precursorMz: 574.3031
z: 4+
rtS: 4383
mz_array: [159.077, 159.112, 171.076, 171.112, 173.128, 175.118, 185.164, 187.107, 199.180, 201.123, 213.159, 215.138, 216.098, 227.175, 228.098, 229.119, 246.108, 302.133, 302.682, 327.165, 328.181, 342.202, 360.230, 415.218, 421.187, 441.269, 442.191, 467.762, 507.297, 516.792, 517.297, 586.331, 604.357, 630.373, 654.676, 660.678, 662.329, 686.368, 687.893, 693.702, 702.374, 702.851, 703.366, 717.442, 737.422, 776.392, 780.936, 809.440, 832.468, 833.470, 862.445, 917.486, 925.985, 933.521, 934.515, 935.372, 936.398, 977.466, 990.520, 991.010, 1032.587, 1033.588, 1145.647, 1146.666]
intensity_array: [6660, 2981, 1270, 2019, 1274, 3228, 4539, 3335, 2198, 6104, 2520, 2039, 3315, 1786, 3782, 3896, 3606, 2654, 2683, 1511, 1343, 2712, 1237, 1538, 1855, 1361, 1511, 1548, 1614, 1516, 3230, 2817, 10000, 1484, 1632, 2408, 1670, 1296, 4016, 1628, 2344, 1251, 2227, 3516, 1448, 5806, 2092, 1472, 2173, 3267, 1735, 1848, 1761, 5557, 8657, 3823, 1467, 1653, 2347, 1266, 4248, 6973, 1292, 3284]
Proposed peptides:
1. SGAVEETFRIVKDSLSDDVVK [0.90]
Chemical formula: C99H164N26O36 | Calculated mass: 2293.1802 Da | Error: +1.4 ppm | Intensity explained: 12% | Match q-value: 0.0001 | Protein match: Hydroxysteroid dehydrogenase-like protein 2 (HSDL2, Q6YN16) | Neutral mass: 2293.183 Da | Order not shown by the fragments: S1-A3, E6-F8, I10-D13, S14-L15, S16-D18, V19-K21
Peak annotations: y3++ at 173.13, b3 at 216.10, y17+++ at 660.68, y6 at 662.33, y18+++ at 693.70, y13++ at 737.42, y8 at 862.45, y16-NH3++ at 917.49, y16++ at 925.99, b9 at 977.47, y17++ at 990.52
Another precursor seems to contribute: TGSVDIIVTDLPFGKR (3+), giving b2 at 159.08, y1 at 175.12, b3 at 246.11, y5 at 604.36, b7 at 686.37, y6 at 717.44, y7 at 832.47, y9 at 1032.59

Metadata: The biological source of the sample is Homo sapiens. Recorded for this sample: strain: HEK293; material: cell lysate; extract: GFP-Trap affinity pull-down. Digest: trypsin. Mass spectrometer Q Exactive HF-X, fragmentation HCD.